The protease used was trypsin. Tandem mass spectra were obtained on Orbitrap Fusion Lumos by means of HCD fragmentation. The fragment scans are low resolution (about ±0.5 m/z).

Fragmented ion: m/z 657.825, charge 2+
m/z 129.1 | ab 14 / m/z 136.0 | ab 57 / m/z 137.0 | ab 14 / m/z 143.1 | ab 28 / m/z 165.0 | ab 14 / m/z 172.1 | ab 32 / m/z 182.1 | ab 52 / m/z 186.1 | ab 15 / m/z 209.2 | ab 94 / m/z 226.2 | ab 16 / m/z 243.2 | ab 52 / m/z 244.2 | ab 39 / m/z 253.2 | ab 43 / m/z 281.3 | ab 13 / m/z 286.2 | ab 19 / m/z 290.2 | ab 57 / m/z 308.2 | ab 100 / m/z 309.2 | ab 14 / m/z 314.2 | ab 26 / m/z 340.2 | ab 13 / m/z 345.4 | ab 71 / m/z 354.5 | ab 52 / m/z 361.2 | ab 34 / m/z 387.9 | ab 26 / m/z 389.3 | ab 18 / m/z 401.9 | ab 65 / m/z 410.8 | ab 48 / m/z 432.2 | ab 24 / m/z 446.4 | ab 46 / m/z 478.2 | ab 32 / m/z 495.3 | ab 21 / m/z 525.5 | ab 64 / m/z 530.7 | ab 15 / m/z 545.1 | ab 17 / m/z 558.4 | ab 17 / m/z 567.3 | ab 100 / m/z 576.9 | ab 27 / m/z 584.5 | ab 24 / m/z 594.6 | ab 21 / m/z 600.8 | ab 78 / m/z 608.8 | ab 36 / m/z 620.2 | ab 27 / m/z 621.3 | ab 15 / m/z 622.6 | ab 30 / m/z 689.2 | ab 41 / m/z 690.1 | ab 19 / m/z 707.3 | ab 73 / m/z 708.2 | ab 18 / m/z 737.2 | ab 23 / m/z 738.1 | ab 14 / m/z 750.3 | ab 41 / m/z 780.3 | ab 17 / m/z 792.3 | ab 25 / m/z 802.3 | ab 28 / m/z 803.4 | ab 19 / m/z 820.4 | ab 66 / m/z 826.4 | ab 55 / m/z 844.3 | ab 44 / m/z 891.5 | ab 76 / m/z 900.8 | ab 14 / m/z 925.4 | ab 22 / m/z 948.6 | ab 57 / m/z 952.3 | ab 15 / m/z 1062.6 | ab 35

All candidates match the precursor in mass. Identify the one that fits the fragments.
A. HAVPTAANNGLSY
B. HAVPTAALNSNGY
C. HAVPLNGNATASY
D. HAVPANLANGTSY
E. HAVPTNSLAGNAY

Answer: E (HAVPTNSLAGNAY). Match counts for b and y ions: 6 for A, 6 for B, 9 for C, 5 for D and 15 for E.

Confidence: 99%
Peak identities:
ion	m/z
Y immonium	136.0
y1	182.1
b2	209.2
y2	253.2
b3-18	290.2
b3	308.2
b8^2	410.8
b9^2	446.4
y5	495.3
b12^2	567.3
b6	620.2
b7	707.3
b7 isotope	708.2
b8-18	802.3
b8	820.4
b9	891.5
b10	948.6
b11	1062.6